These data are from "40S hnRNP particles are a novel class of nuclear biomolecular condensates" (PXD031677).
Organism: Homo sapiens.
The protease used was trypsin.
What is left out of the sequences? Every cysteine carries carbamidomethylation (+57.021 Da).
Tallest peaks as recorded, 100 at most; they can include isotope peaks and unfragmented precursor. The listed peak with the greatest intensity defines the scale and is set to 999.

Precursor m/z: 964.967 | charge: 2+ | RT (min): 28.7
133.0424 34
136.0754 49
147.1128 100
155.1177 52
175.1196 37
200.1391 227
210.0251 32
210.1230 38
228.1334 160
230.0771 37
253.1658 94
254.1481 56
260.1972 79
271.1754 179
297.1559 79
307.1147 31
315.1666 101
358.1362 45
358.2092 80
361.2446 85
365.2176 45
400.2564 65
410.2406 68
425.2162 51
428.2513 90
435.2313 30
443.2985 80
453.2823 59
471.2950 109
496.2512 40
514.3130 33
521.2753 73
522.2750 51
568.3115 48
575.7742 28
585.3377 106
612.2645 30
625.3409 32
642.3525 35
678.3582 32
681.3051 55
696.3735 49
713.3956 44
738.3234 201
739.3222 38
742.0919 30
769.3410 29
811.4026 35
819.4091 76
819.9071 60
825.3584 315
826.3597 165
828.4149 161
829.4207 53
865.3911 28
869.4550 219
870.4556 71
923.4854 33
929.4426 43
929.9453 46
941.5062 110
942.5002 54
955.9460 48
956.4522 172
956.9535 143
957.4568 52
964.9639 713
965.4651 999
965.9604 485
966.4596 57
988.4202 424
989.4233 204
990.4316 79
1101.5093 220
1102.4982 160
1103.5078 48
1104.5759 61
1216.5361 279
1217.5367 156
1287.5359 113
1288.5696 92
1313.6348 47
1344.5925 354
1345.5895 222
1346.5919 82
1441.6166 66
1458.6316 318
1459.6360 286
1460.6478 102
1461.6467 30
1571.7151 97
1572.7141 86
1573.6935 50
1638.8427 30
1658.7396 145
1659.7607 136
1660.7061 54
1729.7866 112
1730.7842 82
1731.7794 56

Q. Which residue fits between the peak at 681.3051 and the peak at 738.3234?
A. The separation is 57.0183, consistent with glycine (G) at residue mass 57.0215.

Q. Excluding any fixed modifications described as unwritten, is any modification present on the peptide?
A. No, none.

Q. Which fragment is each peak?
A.
147.11 → y(1)
260.20 → y(2)
361.24 → y(3)
521.28 → y(4)
681.31 → y(5)
738.32 → y(6)
825.36 → y(7)
988.42 → y(8)
1101.51 → y(9)
1216.54 → y(10)
1344.59 → y(12)
1458.63 → y(13)
1571.72 → y(14)
1658.74 → y(15)
1729.79 → y(16)
865.39 → y(16)++
929.44 → y(17)++
200.14 → b(2)
271.18 → b(3)
358.21 → b(4)
471.30 → b(5)
585.34 → b(6)
642.35 → b(7)
713.40 → b(8)
828.41 → b(9)
941.51 → b(10)
1104.58 → b(11)
1441.62 → y(13)-NH3
253.17 → b(3)-H2O
254.15 → b(3)-NH3
453.28 → b(5)-H2O
568.31 → b(6)-NH3
696.37 → b(8)-NH3
811.40 → b(9)-NH3
923.49 → b(10)-H2O
443.30 → a(5)
955.95 → p-H2O++
956.45 → p-NH3++
964.96 → p++
228.13 → internal LN
297.16 → internal SLN-H2O
315.17 → internal SLN
358.14 → internal NGAD
400.26 → internal KASL
133.04 → immonium C(cam)
136.08 → immonium Y
522.28 → y(4) 13C
739.32 → y(6) 13C
826.36 → y(7) 13C
829.42 → b(9) 13C
929.95 → y(17)++ 13C
956.95 → p-NH3++ 13C
957.46 → p-NH3++ 13C2
965.47 → p++ 13C
965.96 → p++ 13C2
966.46 → p++ 13C3
989.42 → y(8) 13C
990.43 → y(8) 13C2
1217.54 → y(10) 13C
1345.59 → y(12) 13C
1346.59 → y(12) 13C2
1459.64 → y(13) 13C
1460.65 → y(13) 13C2
1461.65 → y(13) 13C3
1572.71 → y(14) 13C
1730.78 → y(16) 13C
1731.78 → y(16) 13C2

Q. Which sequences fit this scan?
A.
1. AKASLNGADIYSGCCTLK [0.99]

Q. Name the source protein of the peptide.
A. Heterogeneous nuclear ribonucleoprotein L (HNRNPL, P14866), residues 247 to 264.

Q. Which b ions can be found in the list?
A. b2, b3, b4, b5, b6, b7, b8, b9, b10 and b11.

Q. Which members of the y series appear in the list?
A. y1, y2, y3, y4, y5, y6, y7, y8, y9, y10, y12, y13, y14, y15, y16 and y17.